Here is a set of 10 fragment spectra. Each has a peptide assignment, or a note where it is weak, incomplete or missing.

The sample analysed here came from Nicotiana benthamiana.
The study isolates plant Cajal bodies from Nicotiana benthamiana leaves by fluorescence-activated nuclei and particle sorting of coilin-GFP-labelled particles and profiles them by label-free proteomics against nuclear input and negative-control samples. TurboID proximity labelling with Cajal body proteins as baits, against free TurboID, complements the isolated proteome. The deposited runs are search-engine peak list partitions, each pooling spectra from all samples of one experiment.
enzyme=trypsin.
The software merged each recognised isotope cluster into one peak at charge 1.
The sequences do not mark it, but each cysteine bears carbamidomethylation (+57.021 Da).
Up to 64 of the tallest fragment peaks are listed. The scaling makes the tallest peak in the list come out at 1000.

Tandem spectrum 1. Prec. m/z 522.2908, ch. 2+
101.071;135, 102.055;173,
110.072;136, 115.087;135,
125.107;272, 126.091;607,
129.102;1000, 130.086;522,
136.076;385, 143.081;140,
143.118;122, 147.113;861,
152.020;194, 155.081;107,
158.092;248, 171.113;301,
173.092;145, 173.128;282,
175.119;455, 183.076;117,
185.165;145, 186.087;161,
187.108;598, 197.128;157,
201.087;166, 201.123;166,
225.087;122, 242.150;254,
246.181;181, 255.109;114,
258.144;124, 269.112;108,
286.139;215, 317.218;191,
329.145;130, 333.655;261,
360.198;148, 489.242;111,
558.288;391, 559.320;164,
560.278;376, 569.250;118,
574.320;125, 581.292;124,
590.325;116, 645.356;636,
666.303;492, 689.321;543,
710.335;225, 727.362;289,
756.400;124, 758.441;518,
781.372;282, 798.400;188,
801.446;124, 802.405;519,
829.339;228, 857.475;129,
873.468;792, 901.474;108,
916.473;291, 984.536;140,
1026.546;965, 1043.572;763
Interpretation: (+42.01)-KDIAQEAVK (prob. 0.90)
Identified fragments: 129.102 (y1-H2O); 147.113 (y1); 873.468 (y8); 1043.572 (p); 645.356 (y6); 130.086 (y1-NH3); 758.441 (y7); 171.113 (b1); 727.362 (b6); 781.372 (b7-NH3); 710.335 (b6-NH3); 286.139 (b2); 317.218 (y3); 798.400 (b7); 246.181 (y2); 102.055 (imm. E); 101.071 (imm. Q); 329.145 (internal AQE); 574.320 (y5); 581.292 (b5-NH3); 258.144 (a2); 143.118 (a1); 269.112 (b2-NH3)

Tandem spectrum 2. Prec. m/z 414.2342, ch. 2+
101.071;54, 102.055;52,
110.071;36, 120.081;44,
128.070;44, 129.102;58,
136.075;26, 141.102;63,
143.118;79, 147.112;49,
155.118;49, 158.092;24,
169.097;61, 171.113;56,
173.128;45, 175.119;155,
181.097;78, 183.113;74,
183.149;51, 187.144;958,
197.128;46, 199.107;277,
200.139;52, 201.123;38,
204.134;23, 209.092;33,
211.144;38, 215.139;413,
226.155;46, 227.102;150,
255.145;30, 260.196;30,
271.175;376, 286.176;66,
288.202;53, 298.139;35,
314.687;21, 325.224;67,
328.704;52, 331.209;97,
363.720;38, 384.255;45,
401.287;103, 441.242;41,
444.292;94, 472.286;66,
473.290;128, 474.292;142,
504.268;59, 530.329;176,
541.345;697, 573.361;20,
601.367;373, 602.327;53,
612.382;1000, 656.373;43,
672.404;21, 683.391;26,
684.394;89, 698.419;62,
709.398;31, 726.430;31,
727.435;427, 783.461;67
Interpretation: (+26.02)-EAAEIIR (prob. 0.85)
Identified fragments: 271.175 (y2-NH3); 601.367 (y5); 199.107 (a2); 530.329 (y4); 175.119 (y1); 227.102 (b2); 401.287 (y3); 288.202 (y2); 102.055 (imm. E); 128.070 (a1); 298.139 (b3); 209.092 (b2-H2O); 158.092 (y1-NH3); 672.404 (y6)

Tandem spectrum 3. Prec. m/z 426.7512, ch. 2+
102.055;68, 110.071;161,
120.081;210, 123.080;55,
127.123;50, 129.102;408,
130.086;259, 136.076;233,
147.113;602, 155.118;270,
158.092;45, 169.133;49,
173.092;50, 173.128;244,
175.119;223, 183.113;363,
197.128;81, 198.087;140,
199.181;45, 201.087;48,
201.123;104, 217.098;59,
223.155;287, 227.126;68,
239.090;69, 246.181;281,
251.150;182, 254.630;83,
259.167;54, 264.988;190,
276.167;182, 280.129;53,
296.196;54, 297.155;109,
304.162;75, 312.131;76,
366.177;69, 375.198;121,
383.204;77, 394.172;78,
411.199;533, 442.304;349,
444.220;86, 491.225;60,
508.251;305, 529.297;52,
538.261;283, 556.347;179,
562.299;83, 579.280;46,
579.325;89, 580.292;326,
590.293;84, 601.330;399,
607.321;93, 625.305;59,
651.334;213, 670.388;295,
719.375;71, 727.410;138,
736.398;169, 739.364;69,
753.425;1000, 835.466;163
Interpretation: none found

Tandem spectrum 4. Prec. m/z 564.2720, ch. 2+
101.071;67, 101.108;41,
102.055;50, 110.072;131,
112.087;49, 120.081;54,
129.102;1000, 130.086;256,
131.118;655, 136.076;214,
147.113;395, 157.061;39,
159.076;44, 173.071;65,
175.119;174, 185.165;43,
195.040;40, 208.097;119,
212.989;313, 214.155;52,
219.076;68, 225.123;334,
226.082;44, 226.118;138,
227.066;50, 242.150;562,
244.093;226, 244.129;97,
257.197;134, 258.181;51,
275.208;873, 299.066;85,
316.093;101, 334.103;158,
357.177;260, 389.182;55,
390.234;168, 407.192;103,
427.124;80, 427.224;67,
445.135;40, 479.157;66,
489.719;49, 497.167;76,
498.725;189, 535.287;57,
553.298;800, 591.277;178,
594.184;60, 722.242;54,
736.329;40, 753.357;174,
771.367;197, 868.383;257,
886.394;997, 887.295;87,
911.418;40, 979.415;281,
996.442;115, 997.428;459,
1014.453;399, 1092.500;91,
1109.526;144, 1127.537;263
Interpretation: IQDW(+31.99)YDKK (prob. 0.90)
Identified fragments: 129.102 (y1-H2O); 886.394 (y6); 275.208 (y2); 553.298 (y4); 242.150 (b2); 997.428 (y7-NH3); 1014.453 (y7); 147.113 (y1); 225.123 (b2-NH3); 1127.537 (p); 357.177 (b3); 868.383 (y6-H2O); 130.086 (y1-NH3); 244.093 (internal QD); 136.076 (imm. Y); 771.367 (y5); 498.725 (y7-H2O 2+); 753.357 (y5-H2O); 390.234 (y3); 334.103 (internal DW(+31.99)); 257.197 (y2-H2O); 996.442 (y7-H2O); 407.192 (internal YDK); 244.129 (internal DK); 497.167 (internal DW(+31.99)Y); 101.071 (imm. Q); 535.287 (y4-H2O); 214.155 (a2); 258.181 (y2-NH3); 101.108 (imm. K)

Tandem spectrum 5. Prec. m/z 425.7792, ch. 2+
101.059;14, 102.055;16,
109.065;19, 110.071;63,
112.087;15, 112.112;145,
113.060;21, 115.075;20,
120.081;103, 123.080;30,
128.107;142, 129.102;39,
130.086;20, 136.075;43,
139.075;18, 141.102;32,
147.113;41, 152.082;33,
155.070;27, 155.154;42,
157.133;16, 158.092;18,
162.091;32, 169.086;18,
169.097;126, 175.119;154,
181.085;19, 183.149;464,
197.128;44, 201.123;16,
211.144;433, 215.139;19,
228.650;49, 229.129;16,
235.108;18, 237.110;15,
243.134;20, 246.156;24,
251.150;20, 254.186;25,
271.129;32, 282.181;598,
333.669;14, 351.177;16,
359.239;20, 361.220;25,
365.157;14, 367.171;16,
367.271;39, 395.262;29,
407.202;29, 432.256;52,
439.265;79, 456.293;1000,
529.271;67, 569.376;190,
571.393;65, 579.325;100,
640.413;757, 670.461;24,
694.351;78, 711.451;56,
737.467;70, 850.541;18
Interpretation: (+26.02)-LAAIPIAR (prob. 0.85)
Identified fragments: 456.293 (y4); 640.413 (y6); 282.181 (b3); 183.149 (a2); 211.144 (b2); 569.376 (y5); 175.119 (y1); 112.112 (a1); 439.265 (y4-NH3); 711.451 (y7); 228.650 (y4 2+); 367.271 (a4); 395.262 (b4); 254.186 (a3); 246.156 (y2); 359.239 (y3); 158.092 (y1-NH3); 229.129 (y2-NH3); 112.087 (imm. R-NH3)

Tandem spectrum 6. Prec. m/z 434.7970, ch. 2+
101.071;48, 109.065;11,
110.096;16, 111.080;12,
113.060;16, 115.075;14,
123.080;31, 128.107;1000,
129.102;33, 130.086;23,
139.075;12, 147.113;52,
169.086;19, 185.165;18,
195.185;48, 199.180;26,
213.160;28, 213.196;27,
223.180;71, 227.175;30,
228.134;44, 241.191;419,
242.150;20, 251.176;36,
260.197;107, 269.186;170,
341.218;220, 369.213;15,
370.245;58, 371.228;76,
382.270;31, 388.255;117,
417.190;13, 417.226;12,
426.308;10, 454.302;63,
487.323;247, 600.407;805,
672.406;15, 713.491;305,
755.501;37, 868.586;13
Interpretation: (+42.01)-LLLVQLK (prob. 0.75)
Identified fragments: 128.107 (a1); 600.407 (y5); 241.191 (a2); 713.491 (y6); 487.323 (y4); 341.218 (internal LVQ); 269.186 (b2); 388.255 (y3); 260.197 (y2); 371.228 (y3-NH3); 454.302 (internal LLVQ); 370.245 (y3-H2O); 147.113 (y1); 101.071 (imm. Q); 228.134 (internal VQ); 251.176 (b2-H2O); 129.102 (y1-H2O); 382.270 (b3); 227.175 (internal LL); 213.160 (internal LV); 199.180 (internal LL-CO); 130.086 (y1-NH3); 242.150 (internal QL); 185.165 (internal LV-CO); 868.586 (p)

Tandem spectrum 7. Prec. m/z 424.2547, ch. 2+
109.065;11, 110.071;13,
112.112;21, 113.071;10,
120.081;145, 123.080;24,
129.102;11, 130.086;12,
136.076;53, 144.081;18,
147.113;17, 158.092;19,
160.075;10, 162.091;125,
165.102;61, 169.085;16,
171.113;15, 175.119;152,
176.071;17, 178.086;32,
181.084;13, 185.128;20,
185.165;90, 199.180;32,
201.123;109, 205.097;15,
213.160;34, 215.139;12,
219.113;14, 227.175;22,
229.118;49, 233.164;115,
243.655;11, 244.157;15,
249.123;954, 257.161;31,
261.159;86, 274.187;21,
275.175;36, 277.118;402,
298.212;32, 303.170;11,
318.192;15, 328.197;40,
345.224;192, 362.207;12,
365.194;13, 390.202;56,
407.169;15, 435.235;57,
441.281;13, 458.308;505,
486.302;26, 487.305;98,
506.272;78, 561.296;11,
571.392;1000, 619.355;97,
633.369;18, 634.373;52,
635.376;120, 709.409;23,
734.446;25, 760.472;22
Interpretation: (+26.02)-SYLIAVR (prob. 0.75)
Identified fragments: 571.392 (y5); 249.123 (a2); 458.308 (y4); 277.118 (b2); 345.224 (y3); 175.119 (y1); 390.202 (b3); 136.076 (imm. Y); 328.197 (y3-NH3); 199.180 (internal LI-CO); 298.212 (internal LIA); 257.161 (y2-NH3); 227.175 (internal LI); 274.187 (y2); 185.128 (internal IA); 158.092 (y1-NH3); 171.113 (internal AV); 441.281 (y4-NH3); 362.207 (a3)

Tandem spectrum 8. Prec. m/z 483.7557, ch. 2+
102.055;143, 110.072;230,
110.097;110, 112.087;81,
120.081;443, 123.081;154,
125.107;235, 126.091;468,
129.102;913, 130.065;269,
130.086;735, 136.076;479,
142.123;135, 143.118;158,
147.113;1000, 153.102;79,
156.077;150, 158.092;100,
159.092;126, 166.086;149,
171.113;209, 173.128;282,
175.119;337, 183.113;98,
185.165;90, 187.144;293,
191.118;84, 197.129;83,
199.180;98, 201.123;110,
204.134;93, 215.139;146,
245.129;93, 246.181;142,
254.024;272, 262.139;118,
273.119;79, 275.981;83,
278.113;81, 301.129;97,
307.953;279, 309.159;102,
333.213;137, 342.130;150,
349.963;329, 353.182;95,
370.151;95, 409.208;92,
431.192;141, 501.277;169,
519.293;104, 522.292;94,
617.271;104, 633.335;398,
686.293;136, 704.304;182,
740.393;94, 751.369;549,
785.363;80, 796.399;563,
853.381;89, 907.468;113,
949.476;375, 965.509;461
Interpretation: (+42.01)-KYNWSVK (prob. 0.90)
Identified fragments: 147.113 (y1); 129.102 (y1-H2O); 130.086 (y1-NH3); 796.399 (y6); 136.076 (imm. Y); 633.335 (y5); 171.113 (b1); 704.304 (b5-NH3); 501.277 (y4-H2O); 143.118 (a1); 246.181 (y2); 431.192 (b3-NH3); 333.213 (y3); 159.092 (imm. W); 519.293 (y4); 617.271 (b4-NH3)

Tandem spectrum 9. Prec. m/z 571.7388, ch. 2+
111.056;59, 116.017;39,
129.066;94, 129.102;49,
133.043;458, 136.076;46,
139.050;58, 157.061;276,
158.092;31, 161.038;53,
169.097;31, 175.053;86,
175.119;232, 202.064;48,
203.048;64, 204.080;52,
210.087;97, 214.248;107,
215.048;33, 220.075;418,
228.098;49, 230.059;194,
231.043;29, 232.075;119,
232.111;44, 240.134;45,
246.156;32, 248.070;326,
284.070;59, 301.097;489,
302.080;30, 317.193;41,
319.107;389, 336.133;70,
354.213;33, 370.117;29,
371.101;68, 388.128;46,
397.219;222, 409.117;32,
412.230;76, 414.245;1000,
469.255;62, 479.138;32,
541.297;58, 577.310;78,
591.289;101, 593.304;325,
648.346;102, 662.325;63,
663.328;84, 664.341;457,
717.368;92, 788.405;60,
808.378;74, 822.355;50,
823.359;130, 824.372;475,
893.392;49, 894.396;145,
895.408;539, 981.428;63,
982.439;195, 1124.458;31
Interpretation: none found

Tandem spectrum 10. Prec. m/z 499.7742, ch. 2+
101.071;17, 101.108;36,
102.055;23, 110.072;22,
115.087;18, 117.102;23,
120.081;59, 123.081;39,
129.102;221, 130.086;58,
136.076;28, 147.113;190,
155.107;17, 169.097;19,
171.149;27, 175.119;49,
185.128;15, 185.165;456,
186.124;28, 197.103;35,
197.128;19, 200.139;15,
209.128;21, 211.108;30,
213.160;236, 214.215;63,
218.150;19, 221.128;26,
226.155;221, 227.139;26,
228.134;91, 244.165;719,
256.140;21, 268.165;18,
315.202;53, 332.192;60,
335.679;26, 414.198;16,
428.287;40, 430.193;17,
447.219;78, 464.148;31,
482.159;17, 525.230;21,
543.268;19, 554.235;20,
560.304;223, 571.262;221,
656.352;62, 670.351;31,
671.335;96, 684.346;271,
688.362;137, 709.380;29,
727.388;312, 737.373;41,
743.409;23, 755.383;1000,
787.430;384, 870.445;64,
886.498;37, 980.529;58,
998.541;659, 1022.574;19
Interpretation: (+42.01)-GRWELAPK (prob. 0.55)
Identified fragments: 755.383 (b6); 244.165 (y2); 998.541 (p); 727.388 (a6); 684.346 (b5); 571.262 (b4); 129.102 (y1-H2O); 226.155 (y2-H2O); 147.113 (y1); 656.352 (a5); 130.086 (y1-NH3); 315.202 (y3); 737.373 (b6-H2O); 428.287 (y4); 101.108 (imm. K); 227.139 (y2-NH3); 743.409 (y6); 102.055 (imm. E); 256.140 (b2); 554.235 (b4-NH3); 543.268 (a4)